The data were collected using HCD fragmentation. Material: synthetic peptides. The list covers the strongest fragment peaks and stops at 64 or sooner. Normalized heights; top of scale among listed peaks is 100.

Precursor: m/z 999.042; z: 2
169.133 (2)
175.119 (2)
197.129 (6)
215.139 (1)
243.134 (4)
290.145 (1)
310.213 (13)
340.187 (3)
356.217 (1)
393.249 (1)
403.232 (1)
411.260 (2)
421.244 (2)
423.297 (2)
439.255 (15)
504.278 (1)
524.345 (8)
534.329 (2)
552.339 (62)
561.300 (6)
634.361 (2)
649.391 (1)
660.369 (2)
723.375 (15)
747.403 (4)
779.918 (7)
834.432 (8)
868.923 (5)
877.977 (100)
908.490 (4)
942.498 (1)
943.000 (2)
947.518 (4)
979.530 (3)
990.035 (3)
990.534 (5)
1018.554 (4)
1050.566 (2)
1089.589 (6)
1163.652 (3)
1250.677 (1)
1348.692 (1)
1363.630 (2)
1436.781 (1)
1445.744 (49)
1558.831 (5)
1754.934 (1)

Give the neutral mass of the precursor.
Applying (m/z − 1.00728) × 2 yields 1996.069 Da.

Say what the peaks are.
- y1, 175.119
- y2, 290.145
- y3, 403.232
- y4, 504.278
- y5, 561.300
- y6, 660.369
- y7, 747.403
- y8, 834.432
- y9, 947.518
- y10, 1018.554
- y11, 1089.589
- y13, 1348.692
- y14, 1445.744
- y14^2, 723.375
- y15, 1558.831
- y15^2, 779.918
- y17, 1754.934
- y17^2, 877.977
- y18^2, 942.498
- b2, 243.134
- b3, 340.187
- b4, 439.255
- b5, 552.339
- b6, 649.391
- b8, 908.490
- b9, 979.530
- b10, 1050.566
- b11, 1163.652
- b12, 1250.677
- b14, 1436.781
- b4-H2O, 421.244
- b5-H2O, 534.329
- a2, 215.139
- a4, 411.260
- a5, 524.345
- p-H2O^2, 990.035
- p-NH3^2, 990.534
- PV-CO internal, 169.133
- PV internal, 197.129
- PVL internal, 310.213
- y18^2+i, 943.000

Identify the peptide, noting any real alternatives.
{"LEPVLPC(cam)VAALSSVGTLDR": "99%"}

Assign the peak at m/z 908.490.
m/z 908.490 is identified as b8, representing the first 8 residues (LEPVLPCV), charge 1+.

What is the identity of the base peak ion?
The ion at m/z 877.977 is y17^2, corresponding to the last 17 residues (PVLPCVAALSSVGTLDR), charge 2+.

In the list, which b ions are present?
b2, b3, b4, b5, b6, b8, b9, b10, b11, b12 and b14.